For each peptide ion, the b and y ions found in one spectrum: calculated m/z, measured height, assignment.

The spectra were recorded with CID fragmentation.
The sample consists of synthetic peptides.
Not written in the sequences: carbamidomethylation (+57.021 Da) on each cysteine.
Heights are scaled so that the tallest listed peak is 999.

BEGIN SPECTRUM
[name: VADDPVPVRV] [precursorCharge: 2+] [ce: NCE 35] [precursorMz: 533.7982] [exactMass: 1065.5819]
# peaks
- 171.113 90 b2
- 274.187 110 y2
- 286.140 90 b3
- 333.719 110 y6++
- 373.256 30 y3
- 391.232 40 y7++
- 401.167 549 b4
- 448.745 659 y8++
- 470.309 979 y4
- 475.259 280 b9++
- 484.264 110 y9++
- 498.219 100 b5
- 569.377 100 y5
- 597.288 619 b6
- 666.430 999 y6
- 694.341 20 b7
- 781.457 160 y7
- 793.409 100 b8
- 896.484 360 y8
- 949.510 20 b9
- 967.521 40 y9
END SPECTRUM

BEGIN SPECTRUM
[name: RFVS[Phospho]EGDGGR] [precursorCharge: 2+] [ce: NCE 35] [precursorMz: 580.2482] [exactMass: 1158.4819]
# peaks
- 175.119 190 y1
- 231.109 10 y5++
- 232.140 40 y2
- 289.162 999 y3
- 295.630 30 y6++
- 304.177 110 b2
- 378.657 30 b6++
- 379.129 20 y7++
- 403.245 170 b3
- 404.189 50 y4
- 436.171 60 b7++
- 461.210 280 y5
- 464.682 30 b8++
- 493.192 20 b9++
- 502.198 80 y9++
- 570.244 80 b4
- 590.253 320 y6
- 699.286 70 b5
- 756.308 30 b6
- 757.251 110 y7
- 856.320 60 y8
- 871.335 430 b7
- 928.356 10 b8
- 985.378 60 b9
- 1003.388 50 y9
END SPECTRUM

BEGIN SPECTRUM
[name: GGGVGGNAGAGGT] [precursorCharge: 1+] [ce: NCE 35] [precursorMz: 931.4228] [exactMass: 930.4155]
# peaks
- 362.167 36 y5
- 433.204 145 y6
- 499.226 164 b7
- 547.247 200 y7
- 570.263 418 b8
- 604.269 182 y8
- 627.284 291 b9
- 661.290 999 y9
- 698.322 908 b10
- 755.343 708 b11
- 760.358 182 y10
- 812.365 854 b12
- 817.380 636 y11
- 874.401 18 y12
END SPECTRUM

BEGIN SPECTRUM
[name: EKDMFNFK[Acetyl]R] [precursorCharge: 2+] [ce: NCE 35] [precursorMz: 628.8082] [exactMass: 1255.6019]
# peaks
- 258.145 60 b2
- 345.224 170 y2
- 373.172 120 b3
- 456.700 20 b7++
- 492.293 390 y3
- 504.212 70 b4
- 564.287 350 y8++
- 606.336 739 y4
- 651.281 40 b5
- 753.404 779 y5
- 765.324 40 b6
- 884.445 509 y6
- 912.392 20 b7
- 999.472 999 y7
- 1082.498 60 b8
- 1127.567 20 y8
END SPECTRUM

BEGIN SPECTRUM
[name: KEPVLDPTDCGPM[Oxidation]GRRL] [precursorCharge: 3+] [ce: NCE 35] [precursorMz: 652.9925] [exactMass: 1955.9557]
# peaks
- 222.656 20 y3++
- 258.145 20 b2
- 481.737 100 y8++
- 567.350 190 b5
- 578.271 10 b10++
- 606.782 120 b11++
- 638.300 629 y11++
- 682.377 120 b6
- 695.814 80 y12++
- 752.356 110 y13++
- 802.435 30 y7
- 850.416 999 y15++
- 914.938 210 y16++
- 962.466 40 y8
- 995.504 30 b9
- 1077.493 10 y9
END SPECTRUM

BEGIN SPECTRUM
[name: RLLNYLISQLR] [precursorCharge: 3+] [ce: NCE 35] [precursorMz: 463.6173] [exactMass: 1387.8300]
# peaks
- 135.600 12 b2++
- 175.119 37 y1
- 252.150 37 y4++
- 288.203 175 y2
- 308.692 275 y5++
- 330.695 200 b5++
- 365.235 100 y6++
- 383.277 25 b3
- 387.237 575 b6++
- 416.262 175 y3
- 443.779 887 b7++
- 446.766 175 y7++
- 487.295 125 b8++
- 497.319 125 b4
- 503.294 787 y4
- 503.788 225 y8++
- 551.324 137 b9++
- 607.866 87 b10++
- 616.378 999 y5
- 616.872 325 y10++
- 660.383 599 b5
- 729.462 50 y6
- 773.467 362 b6
- 886.551 37 b7
END SPECTRUM

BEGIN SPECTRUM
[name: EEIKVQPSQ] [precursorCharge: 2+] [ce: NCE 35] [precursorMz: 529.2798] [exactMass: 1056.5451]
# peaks
- 234.108 30 y2
- 259.092 30 b2
- 300.174 30 b5++
- 331.161 999 y3
- 372.177 10 b3
- 400.237 20 y7++
- 456.245 60 b8++
- 459.220 80 y4
- 558.288 40 y5
- 599.340 20 b5
- 686.383 70 y6
- 727.398 170 b6
- 799.467 40 y7
- 911.483 40 b8
END SPECTRUM

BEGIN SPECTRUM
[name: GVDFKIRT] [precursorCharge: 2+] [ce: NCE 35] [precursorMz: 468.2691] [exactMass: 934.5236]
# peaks
- 157.097 110 b2
- 259.176 50 y4++
- 272.124 230 b3
- 276.167 190 y2
- 330.689 50 b6++
- 332.711 669 y5++
- 389.251 500 y3
- 390.224 999 y6++
- 408.740 689 b7++
- 419.193 100 b4
- 439.758 90 y7++
- 517.346 360 y4
- 547.287 20 b5
- 660.372 120 b6
- 664.414 340 y5
- 779.441 380 y6
- 816.473 50 b7
END SPECTRUM